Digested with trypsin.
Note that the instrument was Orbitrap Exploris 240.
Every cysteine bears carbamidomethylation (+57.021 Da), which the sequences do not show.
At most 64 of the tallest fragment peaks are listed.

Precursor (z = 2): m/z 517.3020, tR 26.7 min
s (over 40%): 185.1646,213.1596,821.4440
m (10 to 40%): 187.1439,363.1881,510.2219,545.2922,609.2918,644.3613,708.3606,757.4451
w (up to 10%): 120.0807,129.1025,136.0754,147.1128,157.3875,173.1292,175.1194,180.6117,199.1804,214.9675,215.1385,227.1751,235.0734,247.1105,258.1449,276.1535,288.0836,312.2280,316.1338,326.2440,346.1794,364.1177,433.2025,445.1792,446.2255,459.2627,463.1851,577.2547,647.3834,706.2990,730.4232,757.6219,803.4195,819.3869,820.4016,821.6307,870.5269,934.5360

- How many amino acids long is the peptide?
  9 residues in total.

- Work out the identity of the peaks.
  147.11  y1
276.15  y2
363.19  y3
510.22  y4
609.29  y5
708.36  y6
821.44  y7
934.54  y8
213.16  b2
326.24  b3
129.10  y1-18
258.14  y2-18
446.23  y4-64
545.29  y5-64
644.36  y6-64
757.45  y7-64
870.53  y8-64
185.16  a2
199.18  internal II-28
227.18  internal II
235.07  internal M(ox)S
247.11  internal VM(ox)
312.23  internal IVV
346.18  internal VVM(ox)
364.12  internal M(ox)SE
459.26  internal IVVM(ox)
463.19  internal VM(ox)SE

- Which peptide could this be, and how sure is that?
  {"VIIVVM(ox)SEK": "almost certain, 99%"}

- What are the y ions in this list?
  y1, y2, y3, y4, y5, y6, y7 and y8.

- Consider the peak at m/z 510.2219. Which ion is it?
  The peak at m/z 510.2219 is assigned to y4, which represents the last 4 residues (MSEK), charge 1+.

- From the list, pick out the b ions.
  b2 and b3.